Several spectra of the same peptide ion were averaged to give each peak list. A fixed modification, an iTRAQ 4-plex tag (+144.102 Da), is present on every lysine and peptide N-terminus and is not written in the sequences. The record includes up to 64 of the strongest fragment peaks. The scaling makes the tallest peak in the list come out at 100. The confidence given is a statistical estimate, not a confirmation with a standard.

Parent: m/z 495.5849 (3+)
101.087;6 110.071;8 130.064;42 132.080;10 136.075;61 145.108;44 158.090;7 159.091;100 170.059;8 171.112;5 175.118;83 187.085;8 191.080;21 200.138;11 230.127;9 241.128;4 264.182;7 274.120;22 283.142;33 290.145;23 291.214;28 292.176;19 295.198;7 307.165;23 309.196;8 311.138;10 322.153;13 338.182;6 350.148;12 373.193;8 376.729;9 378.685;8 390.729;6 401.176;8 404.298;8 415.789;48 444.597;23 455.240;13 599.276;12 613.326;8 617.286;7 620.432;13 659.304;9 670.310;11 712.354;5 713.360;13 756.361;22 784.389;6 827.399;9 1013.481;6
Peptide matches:
  FYWAPTREDR, 99%
Modifications: only the fixed ones | Monoisotopic mass: 1483.7330 Da | Bond coverage: 5 of 9 | Residues whose order the peaks leave open: W3-A4, P5-E8
Labelled peaks: imm(Y) (136.075), tag ion (145.108), y1-NH3 (158.090), imm(W) (159.091), y1 (175.118), a1 (264.182), y2 (290.145), b1 (292.176), YW-CO internal (322.153), YW internal (350.148), y6-NH3 2+ (378.685), y3-H2O (401.176), b2 (455.240), PTRED internal (599.276), a3 (613.326), y5-NH3 (659.304), b4 (712.354), y6-NH3 (756.361), y7-NH3 (827.399), y8-NH3 (1013.481)

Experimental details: Species sampled: Arabidopsis thaliana. Fragmentation was carried out by HCD.